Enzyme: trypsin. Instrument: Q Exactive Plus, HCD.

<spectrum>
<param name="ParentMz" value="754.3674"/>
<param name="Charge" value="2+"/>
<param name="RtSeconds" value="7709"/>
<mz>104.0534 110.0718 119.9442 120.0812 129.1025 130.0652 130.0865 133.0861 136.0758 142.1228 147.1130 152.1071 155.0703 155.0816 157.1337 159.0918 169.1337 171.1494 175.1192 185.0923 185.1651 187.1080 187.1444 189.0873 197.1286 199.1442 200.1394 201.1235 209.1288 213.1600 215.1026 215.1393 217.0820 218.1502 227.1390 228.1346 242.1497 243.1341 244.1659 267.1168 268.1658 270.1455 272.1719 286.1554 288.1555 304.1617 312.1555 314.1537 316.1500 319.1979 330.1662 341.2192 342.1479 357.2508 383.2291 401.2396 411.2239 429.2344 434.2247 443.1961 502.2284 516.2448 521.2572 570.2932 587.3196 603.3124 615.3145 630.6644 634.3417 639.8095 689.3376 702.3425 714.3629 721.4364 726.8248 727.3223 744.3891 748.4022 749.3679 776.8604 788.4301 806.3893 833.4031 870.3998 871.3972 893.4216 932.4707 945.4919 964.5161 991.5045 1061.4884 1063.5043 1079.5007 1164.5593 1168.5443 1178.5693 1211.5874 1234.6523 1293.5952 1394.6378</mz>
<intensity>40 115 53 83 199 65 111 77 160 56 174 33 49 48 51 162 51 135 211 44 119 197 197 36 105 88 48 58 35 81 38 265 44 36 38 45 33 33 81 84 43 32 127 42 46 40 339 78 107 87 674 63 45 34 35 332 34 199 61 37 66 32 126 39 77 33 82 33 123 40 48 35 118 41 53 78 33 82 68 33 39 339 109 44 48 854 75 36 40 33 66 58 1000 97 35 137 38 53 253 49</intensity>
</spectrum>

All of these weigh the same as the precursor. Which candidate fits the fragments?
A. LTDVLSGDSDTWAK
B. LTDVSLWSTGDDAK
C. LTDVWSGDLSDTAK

The answer is C.

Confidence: 0.99
Explained peaks:
y1 147.1130
y2 218.1502
y3 319.1979
y4 434.2247
y5 521.2572
y6 634.3417
y7 749.3679
y8 806.3893
y9 893.4216
y10 1079.5007
y11 1178.5693
y12 1293.5952
y13 1394.6378
b2 215.1393
b3 330.1662
b4 429.2344
b5 615.3145
b6 702.3425
y1-H2O 129.1025
y1-NH3 130.0865
y2-H2O 200.1394
y2-NH3 201.1235
y10-H2O 1061.4884
b2-H2O 197.1286
b3-H2O 312.1555
b4-H2O 411.2239
a2 187.1444
a4 401.2396
a5 587.3196
internal DV-CO 187.1080
internal TD-CO 189.0873
internal DV 215.1026
internal TD 217.0820
internal VW 286.1554
internal TDV 316.1500
internal TDVW 502.2284
Imm-W 159.0918